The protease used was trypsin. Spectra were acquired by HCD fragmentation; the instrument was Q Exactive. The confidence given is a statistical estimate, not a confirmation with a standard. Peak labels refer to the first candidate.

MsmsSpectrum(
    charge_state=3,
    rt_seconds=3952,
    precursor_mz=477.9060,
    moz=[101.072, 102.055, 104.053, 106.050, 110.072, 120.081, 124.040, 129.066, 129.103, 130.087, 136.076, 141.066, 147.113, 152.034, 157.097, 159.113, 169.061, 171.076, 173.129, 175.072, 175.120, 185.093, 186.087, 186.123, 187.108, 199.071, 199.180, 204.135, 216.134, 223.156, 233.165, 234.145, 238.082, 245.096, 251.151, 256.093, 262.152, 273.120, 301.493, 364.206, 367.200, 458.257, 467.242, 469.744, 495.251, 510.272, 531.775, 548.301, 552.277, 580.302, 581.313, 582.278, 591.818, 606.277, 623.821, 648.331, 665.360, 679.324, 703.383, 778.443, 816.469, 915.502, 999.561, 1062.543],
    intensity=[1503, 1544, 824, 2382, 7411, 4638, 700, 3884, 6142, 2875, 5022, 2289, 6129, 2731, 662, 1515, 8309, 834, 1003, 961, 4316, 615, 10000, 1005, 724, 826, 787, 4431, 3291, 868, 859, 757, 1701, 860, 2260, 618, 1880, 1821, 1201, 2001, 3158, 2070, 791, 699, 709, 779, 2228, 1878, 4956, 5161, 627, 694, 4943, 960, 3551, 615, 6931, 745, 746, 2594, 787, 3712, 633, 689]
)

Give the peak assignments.
147.113 (y1), 204.135 (y2), 367.200 (y3), 495.251 (y4), 552.277 (y5), 665.360 (y6), 778.443 (y7), 915.502 (y8), 458.257 (y8(2+)), 1062.543 (y9), 531.775 (y9(2+)), 580.302 (y10(2+)), 623.821 (y11(2+)), 186.087 (b2), 273.120 (b3), 129.103 (y1-H2O), 130.087 (y1-NH3), 186.123 (y2-H2O), 187.108 (y2-NH3), 648.331 (y6-NH3), 548.301 (y10-CH4SO(2+)), 591.818 (y11-CH4SO(2+)), 679.324 (y12-NH3(2+)), 169.061 (b2-NH3), 256.093 (b3-NH3), 606.277 (b11-NH3(2+)), 157.097 (internal SP-CO), 185.093 (internal SP), 223.156 (internal HI-CO), 245.096 (internal PM[Oxidation]), 251.151 (internal HI), 101.072 (immonium Q), 104.053 (immonium M), 110.072 (immonium H), 136.076 (immonium Y)

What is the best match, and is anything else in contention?
1) GQSPM[Oxidation]HILGQYGK: 0.99

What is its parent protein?
Ankyrin repeat and FYVE domain containing 1 (ANKFY1, A0A8V1AMB3, Gallus gallus), residues 1004 to 1016.

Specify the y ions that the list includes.
y1, y2, y3, y4, y5, y6, y7, y8, y9, y10 and y11.

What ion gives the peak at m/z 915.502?
For m/z 915.502, the assignment is y8: the last 8 residues (HILGQYGK), charge 1+.

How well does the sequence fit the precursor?
Referenced to the computed m/z of 477.9065, the error is -1.0 ppm.